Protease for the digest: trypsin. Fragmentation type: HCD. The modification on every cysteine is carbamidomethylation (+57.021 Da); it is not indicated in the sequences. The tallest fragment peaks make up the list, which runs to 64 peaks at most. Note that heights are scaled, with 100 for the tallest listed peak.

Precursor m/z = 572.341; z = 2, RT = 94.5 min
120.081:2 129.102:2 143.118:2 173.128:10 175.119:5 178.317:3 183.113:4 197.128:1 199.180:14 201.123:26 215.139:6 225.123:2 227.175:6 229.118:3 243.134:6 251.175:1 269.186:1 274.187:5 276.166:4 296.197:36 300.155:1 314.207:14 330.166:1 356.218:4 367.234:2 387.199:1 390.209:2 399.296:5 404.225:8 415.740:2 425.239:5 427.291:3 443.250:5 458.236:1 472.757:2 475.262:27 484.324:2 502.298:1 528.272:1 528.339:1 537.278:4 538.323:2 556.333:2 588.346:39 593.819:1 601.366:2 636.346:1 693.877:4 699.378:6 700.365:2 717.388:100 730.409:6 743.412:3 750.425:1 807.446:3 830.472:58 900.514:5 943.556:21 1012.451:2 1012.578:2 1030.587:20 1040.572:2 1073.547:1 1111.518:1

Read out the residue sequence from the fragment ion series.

The precursor at m/z 572.341, charge 2+, has a neutral mass of 1142.667 Da.

We read the y series from the C-terminus, starting from water plus a proton (19.018):
y1 175.119: +156.101 = R
y2 276.166: +101.047 = T
y3 404.225: +128.059 = Q
y4 475.262: +71.037 = A
y5 588.346: +113.084 = L/I
y6 717.388: +129.042 = E
y7 830.472: +113.084 = L/I
y8 943.556: +113.084 = L/I
y9 1030.587: +87.031 = S
Gap between the last y ion and the whole peptide (MH+): 113.09 = L/I

b ladder from the N-terminus, baseline proton = 1.007:
b2 201.123: +200.116 = a gap that fits L/I + S, or T + V (order open)
b3 314.207: +113.084 = L/I
b4 427.291: +113.084 = L/I
b5 556.333: +129.042 = E

The match is the peptide LSLIELAQTR. Its calculated mass is 1142.666 Da. Caveat: nothing in these steps tells L from I.

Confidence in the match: 99%
Assigned peaks: {"175.119": "y1", "276.166": "y2", "404.225": "y3", "475.262": "y4", "588.346": "y5", "717.388": "y6", "830.472": "y7", "415.740": "y7^2", "943.556": "y8", "1030.587": "y9", "201.123": "b2", "314.207": "b3", "427.291": "b4", "556.333": "b5", "387.199": "y3-NH3", "458.236": "y4-NH3", "699.378": "y6-H2O", "700.365": "y6-NH3", "1012.578": "y9-H2O", "183.113": "b2-H2O", "296.197": "b3-H2O", "538.323": "b5-H2O", "173.128": "a2", "399.296": "a4", "528.339": "a5", "199.180": "LI-CO internal", "215.139": "IE-CO internal", "225.123": "IE-H2O internal", "227.175": "LI internal", "243.134": "IE internal", "356.218": "LIE internal", "443.250": "SLIE internal"}